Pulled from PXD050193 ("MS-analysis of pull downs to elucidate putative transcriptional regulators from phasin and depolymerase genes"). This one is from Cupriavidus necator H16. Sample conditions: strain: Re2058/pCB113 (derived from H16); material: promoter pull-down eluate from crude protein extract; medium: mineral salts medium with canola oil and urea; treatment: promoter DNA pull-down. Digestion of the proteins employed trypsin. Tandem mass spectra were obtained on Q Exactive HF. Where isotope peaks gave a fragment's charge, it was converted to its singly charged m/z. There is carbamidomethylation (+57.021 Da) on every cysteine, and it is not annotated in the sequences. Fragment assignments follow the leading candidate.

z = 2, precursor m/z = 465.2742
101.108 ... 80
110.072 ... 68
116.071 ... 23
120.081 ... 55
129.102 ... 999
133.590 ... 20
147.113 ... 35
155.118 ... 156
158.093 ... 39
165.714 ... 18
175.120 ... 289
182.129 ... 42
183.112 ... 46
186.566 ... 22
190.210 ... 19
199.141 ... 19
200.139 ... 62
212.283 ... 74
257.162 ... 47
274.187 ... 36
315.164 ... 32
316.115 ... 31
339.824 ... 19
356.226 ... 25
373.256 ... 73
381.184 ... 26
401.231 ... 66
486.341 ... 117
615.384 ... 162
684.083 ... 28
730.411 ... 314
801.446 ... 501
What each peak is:
175.120 y1 +R
274.187 y2 +V
373.256 y3 +V
486.341 y4 +I
615.384 y5 +E
730.411 y6 +D
801.446 y7 +A
401.231 y7 2+
200.139 b2 +KA
315.164 b3 +D
158.093 y1-NH3
257.162 y2-NH3
356.226 y3-NH3
182.129 b2-H2O
183.112 b2-NH3
101.108 a1
316.115 internal ADE
Possible sequences:
1. KADEIVVR (confidence 99%)
PTMs: none
Formula: C40H72N12O13
Calculated mass: 928.5342 Da
Mass error: -0.4 ppm
Explained intensity: 55%
Organism: Cupriavidus necator
Residues the ladder does not order: none